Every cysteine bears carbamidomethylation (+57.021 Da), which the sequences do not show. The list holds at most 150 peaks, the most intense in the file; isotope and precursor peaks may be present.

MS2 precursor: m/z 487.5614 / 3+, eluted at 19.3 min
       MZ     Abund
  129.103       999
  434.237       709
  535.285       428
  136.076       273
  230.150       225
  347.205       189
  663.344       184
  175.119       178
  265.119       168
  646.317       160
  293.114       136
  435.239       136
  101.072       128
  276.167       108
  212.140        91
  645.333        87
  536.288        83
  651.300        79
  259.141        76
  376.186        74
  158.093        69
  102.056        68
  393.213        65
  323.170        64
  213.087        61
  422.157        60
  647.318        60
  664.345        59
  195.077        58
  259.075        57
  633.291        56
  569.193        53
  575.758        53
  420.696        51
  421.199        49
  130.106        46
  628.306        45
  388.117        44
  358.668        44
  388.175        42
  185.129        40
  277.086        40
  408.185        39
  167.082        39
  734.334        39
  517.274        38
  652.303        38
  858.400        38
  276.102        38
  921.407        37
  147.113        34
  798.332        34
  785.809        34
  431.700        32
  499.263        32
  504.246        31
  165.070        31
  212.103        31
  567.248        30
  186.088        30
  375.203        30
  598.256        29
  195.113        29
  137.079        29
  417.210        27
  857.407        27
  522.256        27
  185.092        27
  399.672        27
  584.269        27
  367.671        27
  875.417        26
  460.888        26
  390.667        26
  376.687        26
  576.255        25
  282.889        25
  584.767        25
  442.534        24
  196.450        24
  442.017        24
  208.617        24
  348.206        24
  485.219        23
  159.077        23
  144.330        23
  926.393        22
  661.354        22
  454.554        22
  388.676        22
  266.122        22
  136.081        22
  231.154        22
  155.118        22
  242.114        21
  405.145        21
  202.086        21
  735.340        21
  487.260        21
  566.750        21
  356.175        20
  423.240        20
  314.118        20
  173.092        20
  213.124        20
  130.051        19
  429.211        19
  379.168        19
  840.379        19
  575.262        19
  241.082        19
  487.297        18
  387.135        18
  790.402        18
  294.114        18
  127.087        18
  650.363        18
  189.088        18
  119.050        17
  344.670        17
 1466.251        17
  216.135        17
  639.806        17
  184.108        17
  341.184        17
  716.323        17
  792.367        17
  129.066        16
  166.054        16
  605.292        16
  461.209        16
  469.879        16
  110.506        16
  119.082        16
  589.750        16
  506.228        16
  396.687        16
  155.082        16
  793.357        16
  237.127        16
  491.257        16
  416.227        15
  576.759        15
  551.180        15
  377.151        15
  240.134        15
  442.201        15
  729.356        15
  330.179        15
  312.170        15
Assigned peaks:
* 175.119 = y1
* 276.167 = y2
* 347.205 = y3
* 434.237 = y4
* 535.285 = y5
* 663.344 = y6
* 230.150 = b2
* 393.213 = b3
* 522.256 = b4
* 651.300 = b5
* 798.332 = b6
* 399.672 = b6++
* 926.393 = b7
* 158.093 = y1-NH3
* 259.141 = y2-NH3
* 330.179 = y3-NH3
* 416.227 = y4-H2O
* 417.210 = y4-NH3
* 208.617 = y4-H2O++
* 517.274 = y5-H2O
* 645.333 = y6-H2O
* 646.317 = y6-NH3
* 323.170 = y6-H2O++
* 792.367 = y7-H2O
* 793.357 = y7-NH3
* 396.687 = y7-H2O++
* 921.407 = y8-H2O
* 461.209 = y8-H2O++
* 212.140 = b2-H2O
* 213.124 = b2-NH3
* 375.203 = b3-H2O
* 376.186 = b3-NH3
* 504.246 = b4-H2O
* 633.291 = b5-H2O
* 734.334 = b6-CH4SO
* 390.667 = b6-H2O++
* 155.082 = AT-H2O internal
* 159.077 = SA internal
* 173.092 = AT internal
* 189.088 = TS internal
* 259.075 = EM(ox)-H2O internal
* 265.119 = YE-CO internal
* 276.102 = M(ox)Q internal
* 277.086 = EM(ox) internal
* 293.114 = YE internal
* 377.151 = M(ox)QT internal
* 387.135 = EM(ox)Q-H2O internal
* 405.145 = EM(ox)Q internal
* 422.157 = YEE internal
* 569.193 = YEEM(ox) internal
* 101.072 = Q immonium
* 102.056 = E immonium
* 136.076 = Y immonium
* 137.079 = Y immonium isotope
* 231.154 = b2 isotope
* 266.122 = YE-CO internal isotope
* 294.114 = YE internal isotope
* 348.206 = y3 isotope
* 435.239 = y4 isotope
* 536.288 = y5 isotope
* 647.318 = y6-NH3 isotope
* 652.303 = b5 isotope
* 664.345 = y6 isotope
* 735.340 = b6-CH4SO isotope
First choice: TKYEEM(ox)QTSATR
Assignment confidence: 98%
Other candidates: none close
PTMs: oxidation on M6
Calculated mass: 1459.6613 Da
Mass error: +0.7 ppm
Intensity explained: 61%
Backbone bonds with an ion: 10 of 11
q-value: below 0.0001
Measured neutral mass: 1459.662 Da

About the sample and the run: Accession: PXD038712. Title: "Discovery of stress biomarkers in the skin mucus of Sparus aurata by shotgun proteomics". The sample was prepared from Sparus aurata. Recorded for this sample: material: skin mucus; treatment: hypoxia. The digest was prepared with trypsin. Instrument of acquisition: Q Exactive.